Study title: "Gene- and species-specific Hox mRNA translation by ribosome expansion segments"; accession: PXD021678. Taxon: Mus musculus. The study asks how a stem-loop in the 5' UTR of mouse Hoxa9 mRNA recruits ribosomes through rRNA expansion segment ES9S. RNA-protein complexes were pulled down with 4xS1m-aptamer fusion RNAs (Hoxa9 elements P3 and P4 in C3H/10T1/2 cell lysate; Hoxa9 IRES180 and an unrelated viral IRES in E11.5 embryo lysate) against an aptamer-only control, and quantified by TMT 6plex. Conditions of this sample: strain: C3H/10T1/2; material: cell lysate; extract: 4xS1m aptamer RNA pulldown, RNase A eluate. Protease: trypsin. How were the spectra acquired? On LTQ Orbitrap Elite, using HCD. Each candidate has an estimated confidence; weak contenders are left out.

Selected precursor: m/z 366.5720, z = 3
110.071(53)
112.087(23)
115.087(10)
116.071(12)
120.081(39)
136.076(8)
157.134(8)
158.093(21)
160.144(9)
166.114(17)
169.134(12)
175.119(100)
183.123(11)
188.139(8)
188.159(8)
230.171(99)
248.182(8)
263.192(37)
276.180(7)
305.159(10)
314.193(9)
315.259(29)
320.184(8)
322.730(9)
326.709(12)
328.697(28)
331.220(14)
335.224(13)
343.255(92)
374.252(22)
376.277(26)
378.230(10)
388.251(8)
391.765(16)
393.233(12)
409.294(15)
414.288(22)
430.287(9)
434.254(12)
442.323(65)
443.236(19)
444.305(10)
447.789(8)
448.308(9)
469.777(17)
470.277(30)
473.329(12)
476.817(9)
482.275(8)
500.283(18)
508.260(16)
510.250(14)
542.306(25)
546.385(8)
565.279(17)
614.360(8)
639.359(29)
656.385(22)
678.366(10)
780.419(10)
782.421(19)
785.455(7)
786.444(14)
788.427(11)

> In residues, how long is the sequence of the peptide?
7 residues.

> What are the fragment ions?
175.119 (y1), 331.220 (y2), 166.114 (y2^2+), 656.385 (y5), 328.697 (y5^2+), 378.230 (y6^2+), 343.255 (b1), 442.323 (b2), 158.093 (y1-NH3), 314.193 (y2-NH3), 443.236 (y3-NH3), 542.306 (y4-NH3), 639.359 (y5-NH3), 320.184 (y5-NH3^2+), 315.259 (a1), 482.275 (int PVER), 112.087 (Imm-R-NH3), 230.171 (intact tag)

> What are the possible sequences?
(tmt)-LVPVERR
Estimated probability: 85%
Other contenders: nothing close

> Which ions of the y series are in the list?
y1, y2, y5 and y6.

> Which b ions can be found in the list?
b1 and b2.

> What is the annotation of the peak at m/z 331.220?
For m/z 331.220, the assignment is y2: the last 2 residues (RR), charge 1+.

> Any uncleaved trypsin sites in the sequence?
Count: 1. Location: after R6.